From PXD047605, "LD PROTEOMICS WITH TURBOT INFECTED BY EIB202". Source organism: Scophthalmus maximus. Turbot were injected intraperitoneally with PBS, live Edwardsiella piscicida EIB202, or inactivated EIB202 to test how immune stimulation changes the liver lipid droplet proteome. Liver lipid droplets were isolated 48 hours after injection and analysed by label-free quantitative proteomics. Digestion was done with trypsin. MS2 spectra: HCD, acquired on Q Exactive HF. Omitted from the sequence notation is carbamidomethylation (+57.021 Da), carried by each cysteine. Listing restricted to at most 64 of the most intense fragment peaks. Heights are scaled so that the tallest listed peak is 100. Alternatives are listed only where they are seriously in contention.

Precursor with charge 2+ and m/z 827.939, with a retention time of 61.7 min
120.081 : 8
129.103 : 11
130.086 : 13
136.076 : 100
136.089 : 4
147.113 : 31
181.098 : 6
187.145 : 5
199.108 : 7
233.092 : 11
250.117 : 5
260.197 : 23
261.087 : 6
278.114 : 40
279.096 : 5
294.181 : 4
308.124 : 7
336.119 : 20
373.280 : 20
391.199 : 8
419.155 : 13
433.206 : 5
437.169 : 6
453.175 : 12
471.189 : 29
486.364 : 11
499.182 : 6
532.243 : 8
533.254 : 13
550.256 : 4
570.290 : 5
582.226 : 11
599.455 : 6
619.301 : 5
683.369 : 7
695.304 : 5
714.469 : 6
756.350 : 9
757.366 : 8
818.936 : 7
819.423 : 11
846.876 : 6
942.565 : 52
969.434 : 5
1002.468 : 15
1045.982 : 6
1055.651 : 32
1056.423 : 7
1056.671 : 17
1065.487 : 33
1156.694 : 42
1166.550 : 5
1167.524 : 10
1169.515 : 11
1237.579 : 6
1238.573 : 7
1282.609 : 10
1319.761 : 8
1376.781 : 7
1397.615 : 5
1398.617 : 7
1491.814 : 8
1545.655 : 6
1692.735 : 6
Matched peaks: 129.103 (y1-H2O+) | 130.086 (y1-NH3+) | 136.076 (imm. Y) | 147.113 (y1+) | 260.197 (y2+) | 261.087 (b2-H2O+) | 279.096 (b2+) | 308.124 (a3+) | 336.119 (b3+) | 373.280 (y3+) | 437.169 (N[Deamidated]GYT internal) | 471.189 (a4+) | 486.364 (y4+) | 499.182 (b4+) | 582.226 (b5-H2O+) | 599.455 (y5+) | 695.304 (b6-H2O+) | 714.469 (y6+) | 818.936 (precursor-H2O++) | 819.423 (precursor-NH3++) | 942.565 (y8+) | 1055.651 (y9+) | 1056.423 (b9+) | 1156.694 (y10+) | 1169.515 (b10+) | 1282.609 (b11+) | 1319.761 (y11+) | 1376.781 (y12+) | 1491.814 (y13+)
Proposed sequence: YN[Deamidated]GYTINNDILLIK - probable
Explained intensity: 62%; Bonds covered: 12 of 13; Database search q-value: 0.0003; Observed mass: 1653.863 Da; Order not fixed by the main ion series: none